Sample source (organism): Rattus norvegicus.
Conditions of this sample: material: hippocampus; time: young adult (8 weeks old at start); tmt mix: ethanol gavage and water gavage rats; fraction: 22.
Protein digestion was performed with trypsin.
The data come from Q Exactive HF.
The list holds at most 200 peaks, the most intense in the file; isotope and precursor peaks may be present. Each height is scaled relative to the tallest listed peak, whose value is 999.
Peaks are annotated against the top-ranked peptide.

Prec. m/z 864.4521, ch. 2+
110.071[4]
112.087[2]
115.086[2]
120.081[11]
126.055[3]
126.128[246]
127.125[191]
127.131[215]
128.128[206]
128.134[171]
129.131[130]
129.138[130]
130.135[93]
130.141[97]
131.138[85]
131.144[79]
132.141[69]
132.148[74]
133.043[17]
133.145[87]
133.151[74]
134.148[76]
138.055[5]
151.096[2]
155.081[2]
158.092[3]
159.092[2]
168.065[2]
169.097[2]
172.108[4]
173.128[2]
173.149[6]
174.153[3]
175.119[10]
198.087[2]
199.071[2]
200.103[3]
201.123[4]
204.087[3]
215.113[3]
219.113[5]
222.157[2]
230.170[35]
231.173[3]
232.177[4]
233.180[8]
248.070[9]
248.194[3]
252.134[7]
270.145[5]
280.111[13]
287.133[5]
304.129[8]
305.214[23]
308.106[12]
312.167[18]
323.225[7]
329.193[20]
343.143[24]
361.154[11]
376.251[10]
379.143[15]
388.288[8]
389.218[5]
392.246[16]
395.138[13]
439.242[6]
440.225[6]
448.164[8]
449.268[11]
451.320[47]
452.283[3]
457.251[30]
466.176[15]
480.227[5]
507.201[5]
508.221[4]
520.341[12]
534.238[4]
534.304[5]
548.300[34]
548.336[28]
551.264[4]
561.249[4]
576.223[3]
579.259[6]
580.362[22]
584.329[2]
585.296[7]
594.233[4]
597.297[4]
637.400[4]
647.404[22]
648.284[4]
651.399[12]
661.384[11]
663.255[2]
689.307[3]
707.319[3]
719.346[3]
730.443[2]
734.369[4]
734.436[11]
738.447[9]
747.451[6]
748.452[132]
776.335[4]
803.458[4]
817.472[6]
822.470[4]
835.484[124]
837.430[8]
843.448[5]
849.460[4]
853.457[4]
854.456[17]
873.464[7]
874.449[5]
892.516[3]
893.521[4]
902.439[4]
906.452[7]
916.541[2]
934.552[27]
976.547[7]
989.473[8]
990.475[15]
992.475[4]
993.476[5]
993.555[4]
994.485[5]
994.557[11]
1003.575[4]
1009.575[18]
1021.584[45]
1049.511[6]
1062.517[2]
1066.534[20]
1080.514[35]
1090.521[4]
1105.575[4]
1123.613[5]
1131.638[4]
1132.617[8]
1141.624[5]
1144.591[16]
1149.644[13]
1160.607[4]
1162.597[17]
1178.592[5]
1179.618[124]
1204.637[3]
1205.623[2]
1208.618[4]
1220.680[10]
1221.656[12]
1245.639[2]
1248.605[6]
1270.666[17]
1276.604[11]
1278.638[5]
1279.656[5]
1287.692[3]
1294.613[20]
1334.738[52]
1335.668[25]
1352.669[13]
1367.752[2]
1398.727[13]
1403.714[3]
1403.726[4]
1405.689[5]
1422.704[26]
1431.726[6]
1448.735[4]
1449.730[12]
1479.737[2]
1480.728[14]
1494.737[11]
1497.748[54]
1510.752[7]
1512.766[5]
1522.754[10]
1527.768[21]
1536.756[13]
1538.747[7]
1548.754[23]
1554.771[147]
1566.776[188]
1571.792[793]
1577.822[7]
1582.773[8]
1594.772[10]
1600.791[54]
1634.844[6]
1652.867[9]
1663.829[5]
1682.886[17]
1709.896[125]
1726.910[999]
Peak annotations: 451.320 = y1+ +K[TMTpro] | 580.362 = y2+ +E | 651.399 = y3+ +A | 748.452 = y4+ +P | 835.484 = y5+ +S | 934.552 = y6+ +V | 1021.584 = y7+ +S | 1149.644 = y8+ +Q | 1220.680 = y9+ +A | 1367.752 = y10+ +F | 1527.768 = y11+ +C[Carbamidomethyl] | 201.123 = b2+ +LS | 361.154 = b3+ +C[Carbamidomethyl] | 508.221 = b4+ +F | 579.259 = b5+ +A | 707.319 = b6+ +Q | 730.443 = y4-H2O+ | 817.472 = y5-H2O+ | 916.541 = y6-H2O+ | 1003.575 = y7-H2O+ | 1131.638 = y8-H2O+ | 1132.617 = y8-NH3+ | 1510.752 = y11-NH3+ | 343.143 = b3-H2O+ | 561.249 = b5-H2O+ | 689.307 = b6-H2O+ | 776.335 = b7-H2O+ | 173.128 = a2+ | 480.227 = a4+ | 551.264 = a5+ | 120.081 = immonium F | 133.043 = immonium C(cam) | 305.214 = whole tag | 126.128 = reporter ion | 127.125 = reporter ion | 127.131 = reporter ion | 128.128 = reporter ion | 128.134 = reporter ion | 129.131 = reporter ion | 129.138 = reporter ion | 130.135 = reporter ion | 130.141 = reporter ion | 131.138 = reporter ion | 131.144 = reporter ion | 132.141 = reporter ion | 132.148 = reporter ion | 133.145 = reporter ion | 133.151 = reporter ion | 134.148 = reporter ion
Top candidate: LSC[Carbamidomethyl]FAQSVSPAEK[TMTpro] - strong
Molecular formula: C69[13C]7H123N17[15N]2O24S
Theoretical neutral mass: 1726.8885 Da
Intensity explained: 41%
Protein match: Fascin (Fscn1, P85845)
Location: 119-131
Taxon: Rattus norvegicus
Observed mass: 1726.890 Da